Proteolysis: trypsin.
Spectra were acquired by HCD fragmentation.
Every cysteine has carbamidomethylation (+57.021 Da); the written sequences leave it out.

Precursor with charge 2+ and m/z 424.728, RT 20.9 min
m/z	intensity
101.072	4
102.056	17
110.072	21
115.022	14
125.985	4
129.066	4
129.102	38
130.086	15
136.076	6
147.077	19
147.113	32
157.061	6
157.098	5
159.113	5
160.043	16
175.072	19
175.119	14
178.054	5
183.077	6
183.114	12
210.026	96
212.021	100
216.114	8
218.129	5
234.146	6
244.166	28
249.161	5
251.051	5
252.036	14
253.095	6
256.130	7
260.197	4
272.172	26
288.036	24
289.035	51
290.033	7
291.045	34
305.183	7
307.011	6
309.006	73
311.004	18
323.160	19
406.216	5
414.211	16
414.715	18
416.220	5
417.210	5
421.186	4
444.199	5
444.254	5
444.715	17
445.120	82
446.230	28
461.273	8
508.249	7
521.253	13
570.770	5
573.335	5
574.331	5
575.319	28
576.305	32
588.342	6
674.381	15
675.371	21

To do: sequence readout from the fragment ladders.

Precursor m/z = 424.728, charge = 2+, neutral mass = 847.441 Da.

y fragments, read from the C-terminus, starting with one water and one proton (19.018):
y1 147.113: +128.095 = K
y2 234.146: +87.033 = S
y3 305.183: +71.037 = A
y ion 461.273: +156.090 = a gap that could be R, or G + V
y ion 575.319: +114.046 = N
y ion 674.381: +99.062 = V
From the final y ion to the full peptide (MH+): 174.07 = perhaps S + S

Sequence with mass gaps: [174.07 Da]VN[156.090 Da]ASK.

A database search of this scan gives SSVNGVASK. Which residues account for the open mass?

The gap of 174.07 is SS, calculated 174.064.
The gap of 156.090 is GV, calculated 156.090.
Peptide mass: 847.440 Da (calculated).

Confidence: almost certain
Labelled peaks:
y1	147.11
y2	234.15
y3	305.18
y5	461.27
y6	575.32
y7	674.38
b2	175.07
y1-H2O	129.10
y1-NH3	130.09
y5-NH3	444.25
b2-H2O	157.06
b3-H2O	256.13
a2	147.08
precursor-NH3++	416.22